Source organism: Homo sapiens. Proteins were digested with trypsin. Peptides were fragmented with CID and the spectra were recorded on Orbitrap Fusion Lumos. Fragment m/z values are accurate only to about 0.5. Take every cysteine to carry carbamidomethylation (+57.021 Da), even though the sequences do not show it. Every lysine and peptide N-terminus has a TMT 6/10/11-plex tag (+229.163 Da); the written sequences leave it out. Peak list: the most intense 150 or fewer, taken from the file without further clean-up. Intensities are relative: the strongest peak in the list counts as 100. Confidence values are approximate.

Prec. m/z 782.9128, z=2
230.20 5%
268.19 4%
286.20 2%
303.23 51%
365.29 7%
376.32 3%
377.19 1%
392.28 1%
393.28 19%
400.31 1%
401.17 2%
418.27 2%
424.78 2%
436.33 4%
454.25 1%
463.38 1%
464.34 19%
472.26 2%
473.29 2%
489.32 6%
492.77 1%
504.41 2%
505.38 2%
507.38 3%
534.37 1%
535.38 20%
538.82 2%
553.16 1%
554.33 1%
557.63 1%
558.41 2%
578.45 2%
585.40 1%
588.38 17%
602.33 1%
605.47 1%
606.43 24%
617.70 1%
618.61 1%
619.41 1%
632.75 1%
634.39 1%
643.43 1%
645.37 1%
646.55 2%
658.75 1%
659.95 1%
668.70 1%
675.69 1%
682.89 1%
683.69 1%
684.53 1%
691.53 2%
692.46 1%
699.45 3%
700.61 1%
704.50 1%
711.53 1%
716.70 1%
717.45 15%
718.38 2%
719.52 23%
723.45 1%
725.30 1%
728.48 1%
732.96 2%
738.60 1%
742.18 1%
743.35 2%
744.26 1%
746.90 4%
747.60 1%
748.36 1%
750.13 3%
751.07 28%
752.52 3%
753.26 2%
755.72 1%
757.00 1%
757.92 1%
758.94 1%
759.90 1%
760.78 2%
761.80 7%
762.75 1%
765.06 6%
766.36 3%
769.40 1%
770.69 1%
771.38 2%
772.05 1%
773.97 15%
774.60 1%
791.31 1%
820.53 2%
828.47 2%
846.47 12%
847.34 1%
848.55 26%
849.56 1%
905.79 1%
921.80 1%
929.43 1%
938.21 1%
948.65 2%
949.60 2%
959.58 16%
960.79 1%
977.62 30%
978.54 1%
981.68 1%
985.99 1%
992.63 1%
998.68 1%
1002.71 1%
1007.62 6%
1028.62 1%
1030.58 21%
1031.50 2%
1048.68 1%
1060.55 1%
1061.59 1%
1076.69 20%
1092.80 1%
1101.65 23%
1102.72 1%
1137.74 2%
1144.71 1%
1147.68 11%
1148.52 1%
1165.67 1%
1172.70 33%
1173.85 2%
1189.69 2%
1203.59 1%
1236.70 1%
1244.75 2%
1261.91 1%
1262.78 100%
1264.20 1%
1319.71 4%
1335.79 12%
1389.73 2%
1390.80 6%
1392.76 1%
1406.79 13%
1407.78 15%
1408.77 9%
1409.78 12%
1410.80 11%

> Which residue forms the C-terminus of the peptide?
Arginine, i.e. R.

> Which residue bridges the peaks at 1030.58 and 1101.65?
The separation is 71.07, consistent with alanine (A) at residue mass 71.04.

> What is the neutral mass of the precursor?
Neutral mass = 2 × (m/z − 1.00728) = 1563.811 Da.

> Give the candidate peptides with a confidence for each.
  YAAALEEVADGAR [99%]

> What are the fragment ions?
y3 at 303.23 | y4 at 418.27 | y5 at 489.32 | y7 at 717.45 | y8 at 846.47 | y9 at 959.58 | y10 at 1030.58 | y11 at 1101.65 | y12 at 1172.70 | b1 at 393.28 | b2 at 464.34 | b3 at 535.38 | b4 at 606.43 | b5 at 719.52 | b6 at 848.55 | b7 at 977.62 | b8 at 1076.69 | b9 at 1147.68 | b10 at 1262.78 | b11 at 1319.71 | b12 at 1390.80 | y3-NH3 at 286.20 | y4-NH3 at 401.17 | y7-H2O at 699.45 | b10-H2O at 1244.75 | a1 at 365.29 | a2 at 436.33 | a3 at 507.38 | a7 at 949.60 | y6 or b4-H2O at 588.38 | precursor-H2O++ at 773.97 | y7-H2O iso1 at 700.61 | y7 iso1 at 718.38 | y8 iso1 at 847.34 | b6 iso1 at 849.56 | b7 iso1 at 978.54 | y10 iso1 at 1031.50 | y11 iso1 at 1102.72 | b9 iso1 at 1148.52 | y12 iso1 at 1173.85

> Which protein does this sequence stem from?
Protein DGCR6L (DGCR6L, Q9BY27), residues 4 to 16.

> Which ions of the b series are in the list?
b1, b2, b3, b4, b5, b6, b7, b8, b9, b10, b11 and b12.

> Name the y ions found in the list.
y3, y4, y5, y7, y8, y9, y10, y11 and y12.

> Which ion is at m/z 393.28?
m/z 393.28 corresponds to b1, i.e. the first residue (Y), charge 1+.